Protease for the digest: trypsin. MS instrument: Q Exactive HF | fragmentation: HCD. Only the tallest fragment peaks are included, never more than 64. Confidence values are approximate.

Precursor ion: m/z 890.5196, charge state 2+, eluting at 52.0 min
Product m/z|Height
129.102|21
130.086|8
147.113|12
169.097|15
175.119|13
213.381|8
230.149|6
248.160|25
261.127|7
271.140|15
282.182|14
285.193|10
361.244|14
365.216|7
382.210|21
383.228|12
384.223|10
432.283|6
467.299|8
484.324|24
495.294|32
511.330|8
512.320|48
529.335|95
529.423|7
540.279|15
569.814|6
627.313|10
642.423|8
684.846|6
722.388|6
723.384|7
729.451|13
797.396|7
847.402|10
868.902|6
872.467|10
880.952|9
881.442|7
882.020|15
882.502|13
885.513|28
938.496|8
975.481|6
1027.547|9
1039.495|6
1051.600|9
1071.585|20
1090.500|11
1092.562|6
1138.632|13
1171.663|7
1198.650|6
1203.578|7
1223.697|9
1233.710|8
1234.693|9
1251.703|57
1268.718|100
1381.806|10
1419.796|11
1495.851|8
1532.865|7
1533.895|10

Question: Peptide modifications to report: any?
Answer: Modifications to report: none.

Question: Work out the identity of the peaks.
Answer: 147.113 y1 +K, 248.160 y2 +T, 361.244 y3 +L, 432.283 y4 +A, 529.335 y5 +P, 642.423 y6 +L, 729.451 y7 +S, 1171.663 y11, 1268.718 y12 +P, 1381.806 y13 +L, 1495.851 y14 +N, 285.193 b3 +KGV, 512.320 b5 +NL, 938.496 b9, 1051.600 b10 +I, 1138.632 b11 +S, 569.814 b11²⁺, 1251.703 b12 +L, 1419.796 b14 +PA, 1532.865 b15 +L, 129.102 y1-H2O, 130.086 y1-NH3, 230.149 y2-H2O, 511.330 y5-H2O, 169.097 b2-NH3, 382.210 b4-NH3, 495.294 b5-NH3, 1233.710 b12-H2O, 1234.693 b12-NH3, 484.324 a5, 271.140 GVN internal, 282.182 LPA internal, 383.228 PALT internal, 384.223 GVNL internal, 540.279 PNTNI internal, 627.313 PNTNIS internal

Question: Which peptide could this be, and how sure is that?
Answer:
#1 KGVNLPNTNISLPALTK (confidence 0.99)

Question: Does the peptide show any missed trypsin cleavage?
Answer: The peptide has 1, after K1.

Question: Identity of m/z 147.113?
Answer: m/z 147.113 is y1: the last residue (K), charge 1+.

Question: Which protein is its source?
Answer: Pyruvate kinase (SAMN05192540_0981, A0A1H4KLY2, Maribacter dokdonensis), residues 158 to 174; the same sequence is also encoded elsewhere (other genes: 1).

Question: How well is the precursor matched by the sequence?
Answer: The calculated value is m/z 890.5200, and the resulting error is -0.4 ppm.